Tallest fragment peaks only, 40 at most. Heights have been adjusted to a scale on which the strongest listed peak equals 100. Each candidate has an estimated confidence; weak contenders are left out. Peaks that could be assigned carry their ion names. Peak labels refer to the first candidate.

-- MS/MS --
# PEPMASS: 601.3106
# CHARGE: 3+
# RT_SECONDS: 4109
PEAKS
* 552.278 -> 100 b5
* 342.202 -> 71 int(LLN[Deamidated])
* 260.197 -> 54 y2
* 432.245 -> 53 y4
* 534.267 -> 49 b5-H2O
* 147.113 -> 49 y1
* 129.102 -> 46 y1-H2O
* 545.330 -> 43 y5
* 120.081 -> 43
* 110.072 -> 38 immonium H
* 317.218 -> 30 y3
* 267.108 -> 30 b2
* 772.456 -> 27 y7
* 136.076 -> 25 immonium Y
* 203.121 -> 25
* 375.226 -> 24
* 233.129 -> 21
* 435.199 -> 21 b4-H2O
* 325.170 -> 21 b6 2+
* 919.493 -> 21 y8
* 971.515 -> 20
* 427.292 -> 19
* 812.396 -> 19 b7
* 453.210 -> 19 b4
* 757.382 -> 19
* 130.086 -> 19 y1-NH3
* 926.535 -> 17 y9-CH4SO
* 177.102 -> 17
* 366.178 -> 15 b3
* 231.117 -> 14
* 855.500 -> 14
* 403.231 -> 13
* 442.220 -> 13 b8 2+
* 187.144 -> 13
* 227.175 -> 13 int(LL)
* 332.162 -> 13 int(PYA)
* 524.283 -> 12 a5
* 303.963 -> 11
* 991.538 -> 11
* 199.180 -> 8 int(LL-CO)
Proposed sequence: HEVSVPYAM[Oxidation]NLLN[Deamidated]GIK - 0.99
Monoisotopic mass: 1800.9080 Da
Share of listed intensity explained: 76%
Source protein: RNA-binding protein 7 (Rbm7, Q9CQT2)
Location: 59-74
Neutral mass: 1800.910 Da

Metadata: Origin (species): Mus musculus. Sample conditions: strain: mHippoE-2; material: hippocampal cell line lysate; extract: RNA pulldown, streptavidin-agarose, biotin elution. The peptides come from proteins digested with trypsin. MS instrument: Q Exactive HF.